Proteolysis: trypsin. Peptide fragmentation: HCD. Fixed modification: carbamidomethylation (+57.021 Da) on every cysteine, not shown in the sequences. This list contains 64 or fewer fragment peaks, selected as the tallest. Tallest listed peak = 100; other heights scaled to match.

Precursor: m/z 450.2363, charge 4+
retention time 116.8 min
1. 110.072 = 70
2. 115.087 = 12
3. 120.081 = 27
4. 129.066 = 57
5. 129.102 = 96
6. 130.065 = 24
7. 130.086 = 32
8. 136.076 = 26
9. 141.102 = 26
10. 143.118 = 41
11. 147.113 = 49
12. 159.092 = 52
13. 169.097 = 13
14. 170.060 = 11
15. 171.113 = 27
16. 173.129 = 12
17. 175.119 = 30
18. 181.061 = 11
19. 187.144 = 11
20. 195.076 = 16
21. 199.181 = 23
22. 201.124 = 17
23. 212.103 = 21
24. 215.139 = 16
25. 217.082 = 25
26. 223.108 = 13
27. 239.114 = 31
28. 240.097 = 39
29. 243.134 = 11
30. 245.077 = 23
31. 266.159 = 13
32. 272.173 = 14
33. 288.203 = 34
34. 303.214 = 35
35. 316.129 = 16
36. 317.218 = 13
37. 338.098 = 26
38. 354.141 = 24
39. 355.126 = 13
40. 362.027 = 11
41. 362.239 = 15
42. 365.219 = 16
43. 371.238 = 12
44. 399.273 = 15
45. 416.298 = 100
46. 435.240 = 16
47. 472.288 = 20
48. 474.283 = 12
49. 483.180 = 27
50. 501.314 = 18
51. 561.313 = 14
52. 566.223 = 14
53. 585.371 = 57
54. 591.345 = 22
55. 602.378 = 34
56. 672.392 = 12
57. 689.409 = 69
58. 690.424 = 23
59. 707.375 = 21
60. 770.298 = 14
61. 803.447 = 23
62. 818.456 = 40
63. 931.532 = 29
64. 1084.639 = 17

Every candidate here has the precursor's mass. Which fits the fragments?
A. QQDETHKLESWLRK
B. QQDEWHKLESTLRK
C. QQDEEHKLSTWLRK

Option: A; peptide: QQDETHKLESWLRK. Matched b and y ion counts: 7 for A, 3 for B and 4 for C.

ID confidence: confident, 99%
Fragment annotation: 147.113 [y1], 303.214 [y2], 416.298 [y3], 602.378 [y4], 689.409 [y5], 818.456 [y6], 931.532 [y7], 129.102 [y1-H2O], 130.086 [y1-NH3], 399.273 [y3-NH3], 239.114 [b2-H2O], 240.097 [b2-NH3], 354.141 [b3-H2O], 355.126 [b3-NH3], 483.180 [b4-H2O], 110.072 [Imm-H], 159.092 [Imm-W]